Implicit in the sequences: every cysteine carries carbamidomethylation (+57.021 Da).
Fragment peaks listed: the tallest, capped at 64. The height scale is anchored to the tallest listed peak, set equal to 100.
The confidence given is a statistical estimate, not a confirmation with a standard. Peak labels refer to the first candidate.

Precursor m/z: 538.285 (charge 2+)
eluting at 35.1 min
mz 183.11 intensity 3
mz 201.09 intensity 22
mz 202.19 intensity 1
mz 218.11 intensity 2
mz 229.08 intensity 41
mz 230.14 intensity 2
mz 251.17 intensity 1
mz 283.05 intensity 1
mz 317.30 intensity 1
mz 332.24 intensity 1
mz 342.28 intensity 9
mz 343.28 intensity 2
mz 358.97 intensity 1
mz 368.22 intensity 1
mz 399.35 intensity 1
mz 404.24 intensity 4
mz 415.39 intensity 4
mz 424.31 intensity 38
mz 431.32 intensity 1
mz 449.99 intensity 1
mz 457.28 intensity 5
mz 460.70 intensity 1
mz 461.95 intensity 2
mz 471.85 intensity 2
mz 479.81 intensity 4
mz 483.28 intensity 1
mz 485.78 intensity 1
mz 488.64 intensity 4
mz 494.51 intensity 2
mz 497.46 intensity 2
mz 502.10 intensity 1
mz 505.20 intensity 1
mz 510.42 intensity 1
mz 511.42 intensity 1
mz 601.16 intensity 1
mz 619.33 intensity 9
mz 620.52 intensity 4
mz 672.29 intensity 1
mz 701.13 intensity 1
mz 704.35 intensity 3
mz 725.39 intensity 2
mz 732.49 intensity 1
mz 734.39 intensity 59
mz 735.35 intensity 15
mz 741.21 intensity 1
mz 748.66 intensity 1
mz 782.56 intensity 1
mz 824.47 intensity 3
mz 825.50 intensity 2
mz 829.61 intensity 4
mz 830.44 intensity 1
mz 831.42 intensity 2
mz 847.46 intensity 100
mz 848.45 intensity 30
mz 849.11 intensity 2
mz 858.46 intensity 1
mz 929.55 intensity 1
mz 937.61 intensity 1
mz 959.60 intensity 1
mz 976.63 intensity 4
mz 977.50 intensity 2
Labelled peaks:
847.46	y8
734.39	y7
229.08	b2
424.31	y8++
848.45	y8 13C
201.09	a2 or y2-NH3
735.35	y7 13C
619.33	y6
342.28	b3
457.28	b4
415.39	y8-H2O++
488.64	y9++
479.81	y9-H2O++
976.63	y9
404.24	y4
620.52	y6 13C
977.50	y9 13C
Ranked matches:
1) VELN[Deamidated]SQSVAK | confident
Formula: C45H78N12O18
Theoretical neutral mass: 1074.5557 Da
Share of listed intensity explained: 84%
Cleavages seen: 5 of 9
From protein: Small ribosomal subunit protein uS5 (rpsE, Q601J7)
Protein positions: 18-27
Organism: Mesomycoplasma hyopneumoniae
Order not shown by the fragments: S5-Q6, S7-K10

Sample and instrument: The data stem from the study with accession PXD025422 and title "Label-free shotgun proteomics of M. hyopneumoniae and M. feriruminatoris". Organisms in this study: Mesomycoplasma hyopneumoniae 232 and Mycoplasma feriruminatoris. Conditions of this sample: strain: 232; material: cells; medium: Hayflick medium without glucose with 0.5% sodium pyruvate; time: 48 h growth. The digestion used trypsin. Setup: LTQ Orbitrap Velos, CID. Low-resolution MS/MS; allow 0.5 m/z on fragment masses.